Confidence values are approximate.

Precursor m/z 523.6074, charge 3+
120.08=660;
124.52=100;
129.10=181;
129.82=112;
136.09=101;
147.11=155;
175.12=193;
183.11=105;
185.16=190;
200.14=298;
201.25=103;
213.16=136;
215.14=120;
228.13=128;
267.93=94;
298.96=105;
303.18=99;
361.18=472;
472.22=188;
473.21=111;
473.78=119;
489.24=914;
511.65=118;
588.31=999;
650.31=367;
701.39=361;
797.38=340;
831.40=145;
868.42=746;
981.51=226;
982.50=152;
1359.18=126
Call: KGTTFDFAIVQADR (very strong)
PTMs: none
Chemical formula: C70H109N19O22
Mass error: +0.6 ppm
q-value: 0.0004
Protein's organism: Caenorhabditis elegans
Neutral mass: 1567.800 Da
Assigned peaks:
120.08=660 Imm-F;
124.52=100 ?;
129.10=181 ?;
129.82=112 ?;
136.09=101 ?;
147.11=155 ?;
175.12=193 y1;
183.11=105 ?;
185.16=190 internal IV-CO;
200.14=298 internal VQ-CO;
201.25=103 ?;
213.16=136 internal IV;
215.14=120 ?;
228.13=128 internal VQ;
267.93=94 ?;
298.96=105 ?;
303.18=99 ?;
361.18=472 y3;
472.22=188 ?;
473.21=111 ?;
473.78=119 ?;
489.24=914 y4;
511.65=118 ?;
588.31=999 y5;
650.31=367 b6;
701.39=361 y6;
797.38=340 b7;
831.40=145 ?;
868.42=746 b8;
981.51=226 ?;
982.50=152 ?;
1359.18=126 ?

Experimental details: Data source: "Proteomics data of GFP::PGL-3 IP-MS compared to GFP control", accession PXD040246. Sample species: Caenorhabditis elegans. Sample details: material: embryos; treatment: heat stress (26 °C); extract: GFP-Trap immunoprecipitation. Proteolytic enzyme: trypsin. Instrument and fragmentation method: Orbitrap Exploris 480, HCD.